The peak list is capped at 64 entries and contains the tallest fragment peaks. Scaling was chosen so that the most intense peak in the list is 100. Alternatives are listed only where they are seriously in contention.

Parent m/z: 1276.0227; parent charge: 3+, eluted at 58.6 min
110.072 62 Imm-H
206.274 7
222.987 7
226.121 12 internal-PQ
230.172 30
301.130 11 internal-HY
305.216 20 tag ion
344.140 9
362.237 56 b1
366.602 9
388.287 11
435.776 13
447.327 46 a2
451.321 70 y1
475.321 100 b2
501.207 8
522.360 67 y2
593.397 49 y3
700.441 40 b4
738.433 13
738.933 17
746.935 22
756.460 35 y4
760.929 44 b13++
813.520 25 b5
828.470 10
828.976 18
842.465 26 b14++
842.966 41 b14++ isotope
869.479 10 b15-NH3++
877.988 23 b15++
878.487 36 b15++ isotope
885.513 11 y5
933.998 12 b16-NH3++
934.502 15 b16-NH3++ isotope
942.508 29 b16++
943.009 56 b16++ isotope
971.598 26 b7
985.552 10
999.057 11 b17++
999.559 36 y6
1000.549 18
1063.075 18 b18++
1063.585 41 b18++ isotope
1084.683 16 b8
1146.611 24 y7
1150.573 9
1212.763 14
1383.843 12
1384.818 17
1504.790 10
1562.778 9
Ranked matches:
1) [+304.2071]-GLPQLGTLGAGNHYAEIQVVDEIFNEYAAK[+304.2071] | 99%
Modified residues: a TMTpro tag on the N-terminus and a TMTpro tag on K30; Molecular formula: C161[13C]14H271N39[15N]4O52; Precursor error: +6.0 ppm; Intensity explained: 80%; Cleavages seen: 19 of 29; From protein: RNA-splicing ligase RtcB homolog (Rtcb, Q99LF4); Taxon: Mus musculus; Observed mass: 3825.046 Da; Residues whose order the peaks leave open: P3-Q4, G6-T7, G9-H13, V19-I23

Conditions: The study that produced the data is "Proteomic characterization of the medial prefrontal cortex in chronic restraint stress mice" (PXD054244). Biological source: Mus musculus. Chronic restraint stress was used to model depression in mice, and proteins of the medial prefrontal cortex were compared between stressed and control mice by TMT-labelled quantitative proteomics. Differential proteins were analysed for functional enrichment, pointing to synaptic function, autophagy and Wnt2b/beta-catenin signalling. Recorded for this sample: material: medial prefrontal cortex. Proteolytic enzyme: trypsin. The measurements were made on Orbitrap Fusion Lumos.